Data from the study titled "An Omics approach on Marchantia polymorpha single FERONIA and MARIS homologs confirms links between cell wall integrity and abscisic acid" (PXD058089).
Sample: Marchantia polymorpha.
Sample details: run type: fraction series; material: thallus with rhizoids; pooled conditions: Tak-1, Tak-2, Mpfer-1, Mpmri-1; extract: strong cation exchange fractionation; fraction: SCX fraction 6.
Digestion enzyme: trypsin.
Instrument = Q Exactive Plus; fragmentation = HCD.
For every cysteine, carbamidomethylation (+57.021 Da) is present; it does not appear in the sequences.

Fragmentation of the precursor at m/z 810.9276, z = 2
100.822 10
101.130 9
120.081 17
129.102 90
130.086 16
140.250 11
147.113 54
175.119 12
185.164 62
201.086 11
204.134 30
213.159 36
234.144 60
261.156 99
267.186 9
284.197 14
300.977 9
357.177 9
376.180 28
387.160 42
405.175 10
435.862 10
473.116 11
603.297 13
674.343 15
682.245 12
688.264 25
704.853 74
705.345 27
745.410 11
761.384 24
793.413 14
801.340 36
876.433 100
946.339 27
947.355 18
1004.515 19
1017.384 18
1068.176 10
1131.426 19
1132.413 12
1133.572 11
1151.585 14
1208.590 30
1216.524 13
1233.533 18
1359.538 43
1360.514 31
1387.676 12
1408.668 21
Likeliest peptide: VIAEGFKPEETSVSK (confidence 99%)
Modifications: none
Formula: C72H117N17O25
Calculated mass: 1619.8407 Da
Mass error: -0.0 ppm
Explained intensity: 49%
Backbone bonds with an ion: 8 of 14
Measured neutral mass: 1619.841 Da
Order taken from the database: E4-G5, P8-V13
Marked peaks: 147.113 (y1), 234.144 (y2), 876.433 (y8), 1004.515 (y9), 1151.585 (y10), 1408.668 (y13), 704.853 (y13^2+), 761.384 (y14^2+), 213.159 (b2), 284.197 (b3), 745.410 (b7), 129.102 (y1-18), 130.086 (y1-17), 1133.572 (y10-18), 185.164 (a2), 201.086 (internal-AE), 405.175 (internal-AEGF), 120.081 (Imm-F)